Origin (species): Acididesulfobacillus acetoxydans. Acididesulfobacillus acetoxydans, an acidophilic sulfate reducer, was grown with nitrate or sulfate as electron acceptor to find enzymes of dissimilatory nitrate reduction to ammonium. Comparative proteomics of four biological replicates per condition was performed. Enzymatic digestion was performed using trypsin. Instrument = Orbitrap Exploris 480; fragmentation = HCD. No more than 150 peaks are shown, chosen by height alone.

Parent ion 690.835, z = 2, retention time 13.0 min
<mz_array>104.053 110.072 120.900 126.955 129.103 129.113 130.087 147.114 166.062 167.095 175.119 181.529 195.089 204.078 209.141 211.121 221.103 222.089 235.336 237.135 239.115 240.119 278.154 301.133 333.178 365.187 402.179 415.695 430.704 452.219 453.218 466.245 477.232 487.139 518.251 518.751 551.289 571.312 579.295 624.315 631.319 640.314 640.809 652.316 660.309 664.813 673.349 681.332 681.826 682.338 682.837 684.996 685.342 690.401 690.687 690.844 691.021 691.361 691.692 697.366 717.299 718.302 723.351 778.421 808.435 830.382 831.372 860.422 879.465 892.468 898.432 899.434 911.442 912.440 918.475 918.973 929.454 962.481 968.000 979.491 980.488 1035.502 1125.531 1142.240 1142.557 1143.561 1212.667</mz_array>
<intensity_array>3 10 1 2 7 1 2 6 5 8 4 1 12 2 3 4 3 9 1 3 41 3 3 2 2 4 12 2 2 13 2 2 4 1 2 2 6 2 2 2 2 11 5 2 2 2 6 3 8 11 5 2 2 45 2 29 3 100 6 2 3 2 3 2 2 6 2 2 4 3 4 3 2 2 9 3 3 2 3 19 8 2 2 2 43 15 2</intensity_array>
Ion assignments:
ion	m/z
y_1 +K	147.114
y_2 +M	278.154
y_3 +S	365.187
y_4 +S	452.219
y_5 +V	551.289
y_7 +NL	778.421
y_8 +N	892.468
y_9 +S	979.491
y_10 +Y	1142.557
y_11++ +H	640.314
b_2 +TH	239.115
b_3 +Y	402.179
b_6 +SNN	717.299
b_7 +L	830.382
b_7++	415.695
b_8 +V	929.454
y_1-H2O	129.103
y_1-NH3	130.087
y_10-NH3	1125.531
b_2-H2O	221.103
b_8-H2O	911.442
a_2	211.121
parent-H2O++	681.826
int. HY	301.133
imm. M	104.053
imm. H	110.072
b_2 isotope	240.119
y_4 isotope	453.218
b_6 isotope	718.302
b_8-H2O isotope	912.440
y_9 isotope	980.488
y_10 isotope	1143.561
Rank 1: THYSNNLVSSMK
How sure: 99%
Could also be: none
Mods: none
Intensity explained: 43%
Cleavages seen: 11 of 11
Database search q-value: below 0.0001
Organism: Acididesulfobacillus acetoxydans
Order not fixed by the main ion series: none